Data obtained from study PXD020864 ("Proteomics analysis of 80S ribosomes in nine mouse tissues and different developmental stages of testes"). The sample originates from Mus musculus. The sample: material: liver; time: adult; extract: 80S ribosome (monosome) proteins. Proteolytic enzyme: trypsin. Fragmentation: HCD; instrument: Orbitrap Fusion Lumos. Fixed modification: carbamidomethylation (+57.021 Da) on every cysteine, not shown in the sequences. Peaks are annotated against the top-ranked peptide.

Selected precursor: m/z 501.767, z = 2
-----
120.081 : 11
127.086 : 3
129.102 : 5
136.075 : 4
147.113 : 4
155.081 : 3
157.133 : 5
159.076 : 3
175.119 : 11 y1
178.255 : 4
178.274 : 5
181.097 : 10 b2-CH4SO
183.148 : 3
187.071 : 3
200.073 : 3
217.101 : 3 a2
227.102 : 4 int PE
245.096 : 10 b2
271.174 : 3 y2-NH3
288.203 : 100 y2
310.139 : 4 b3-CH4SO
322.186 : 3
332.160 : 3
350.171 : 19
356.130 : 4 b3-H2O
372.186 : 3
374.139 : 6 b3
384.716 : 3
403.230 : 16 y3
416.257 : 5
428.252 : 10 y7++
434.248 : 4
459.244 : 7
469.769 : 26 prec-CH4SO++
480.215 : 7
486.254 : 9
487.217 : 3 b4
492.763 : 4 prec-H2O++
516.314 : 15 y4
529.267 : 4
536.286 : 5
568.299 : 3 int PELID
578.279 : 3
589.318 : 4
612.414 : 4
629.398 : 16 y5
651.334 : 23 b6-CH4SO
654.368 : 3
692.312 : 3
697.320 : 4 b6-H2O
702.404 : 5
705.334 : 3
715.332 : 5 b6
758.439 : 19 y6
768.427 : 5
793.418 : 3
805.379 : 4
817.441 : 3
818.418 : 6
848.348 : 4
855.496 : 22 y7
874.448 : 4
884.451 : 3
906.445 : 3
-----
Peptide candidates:
1) M[Oxidation]PELIDIR (0.99)
Modified residues: oxidation on M1 | Calculated monoisotopic mass: 1001.5216 Da | Matched intensity: 63% | Cleavages seen: 7 of 7 | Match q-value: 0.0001 | Protein's organism: Mus musculus | Measured neutral mass: 1001.519 Da | Stretches of unproven order: none